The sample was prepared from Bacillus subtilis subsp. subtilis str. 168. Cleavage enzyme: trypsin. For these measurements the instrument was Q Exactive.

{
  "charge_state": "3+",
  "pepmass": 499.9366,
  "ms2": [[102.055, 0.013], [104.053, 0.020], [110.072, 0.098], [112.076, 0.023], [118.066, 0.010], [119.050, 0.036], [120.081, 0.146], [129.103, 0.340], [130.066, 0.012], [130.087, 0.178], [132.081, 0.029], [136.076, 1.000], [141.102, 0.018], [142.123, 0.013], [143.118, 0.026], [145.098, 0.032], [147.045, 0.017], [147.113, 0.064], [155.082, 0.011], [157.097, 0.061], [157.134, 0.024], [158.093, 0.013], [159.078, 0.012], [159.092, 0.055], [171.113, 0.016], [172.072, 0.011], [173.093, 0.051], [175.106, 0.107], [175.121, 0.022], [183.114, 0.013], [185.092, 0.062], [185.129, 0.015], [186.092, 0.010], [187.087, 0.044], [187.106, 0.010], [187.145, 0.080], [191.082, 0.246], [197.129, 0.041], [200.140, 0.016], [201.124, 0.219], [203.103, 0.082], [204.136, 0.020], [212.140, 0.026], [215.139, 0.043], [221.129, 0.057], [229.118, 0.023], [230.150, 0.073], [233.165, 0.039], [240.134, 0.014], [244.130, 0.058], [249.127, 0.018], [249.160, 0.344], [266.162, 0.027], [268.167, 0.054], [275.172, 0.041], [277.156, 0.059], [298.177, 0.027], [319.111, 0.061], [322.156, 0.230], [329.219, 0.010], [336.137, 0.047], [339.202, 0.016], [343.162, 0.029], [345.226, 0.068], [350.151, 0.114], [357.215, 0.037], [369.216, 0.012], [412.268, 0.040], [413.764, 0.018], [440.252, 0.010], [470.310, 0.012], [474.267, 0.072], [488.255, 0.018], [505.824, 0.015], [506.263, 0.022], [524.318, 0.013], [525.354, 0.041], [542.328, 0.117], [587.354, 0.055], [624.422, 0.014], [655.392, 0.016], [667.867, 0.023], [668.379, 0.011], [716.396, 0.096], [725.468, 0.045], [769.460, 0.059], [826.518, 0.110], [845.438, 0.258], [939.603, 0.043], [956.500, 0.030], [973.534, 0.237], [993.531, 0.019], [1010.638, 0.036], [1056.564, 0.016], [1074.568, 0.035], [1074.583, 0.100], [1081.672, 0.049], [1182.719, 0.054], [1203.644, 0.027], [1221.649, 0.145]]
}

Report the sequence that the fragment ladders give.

Precursor m/z 499.9366 at 3+ works out to 1496.788 Da neutral mass.

y ions read from the C-terminal end; the starting point is water plus a proton (19.018):
y1 175.121: +156.103 = R
y3 345.226: +170.105 = a gap, perhaps A + V, or G + L/I
y4 474.267: +129.041 = E
y5 587.354: +113.087 = L/I
y6 716.396: +129.042 = E
y7 845.438: +129.042 = E
y8 973.534: +128.096 = K
y9 1074.583: +101.049 = T
y10 1221.649: +147.066 = F
Between the last y ion and the whole peptide (MH+): 276.15 = a gap, perhaps L/I + Y

These steps get as far as (276.15 Da)FTKEELE(170.105 Da)R, leaving the gaps open. L stands for leucine or isoleucine, which have the same mass.

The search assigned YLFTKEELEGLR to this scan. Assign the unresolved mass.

YL weighs 276.147, for the gap of 276.15.
GL weighs 170.106, for the gap of 170.105.
Total: 1496.787 Da calculated, 1496.788 Da from the precursor.

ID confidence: firm
Labelled peaks:
175.121 → y1 +R
345.226 → y3 +GL
474.267 → y4 +E
587.354 → y5 +L
716.396 → y6 +E
845.438 → y7 +E
973.534 → y8 +K
1074.583 → y9 +T
1221.649 → y10 +F
667.867 → y11(2+) +L
277.156 → b2 +YL
158.093 → y1-NH3
956.500 → y8-NH3
1056.564 → y9-H2O
1203.644 → y10-H2O
249.160 → a2
143.118 → GL-CO internal
171.113 → GL internal
212.140 → TK-H2O internal
230.150 → TK internal
506.263 → FTKE internal
102.055 → immonium E
120.081 → immonium F
136.076 → immonium Y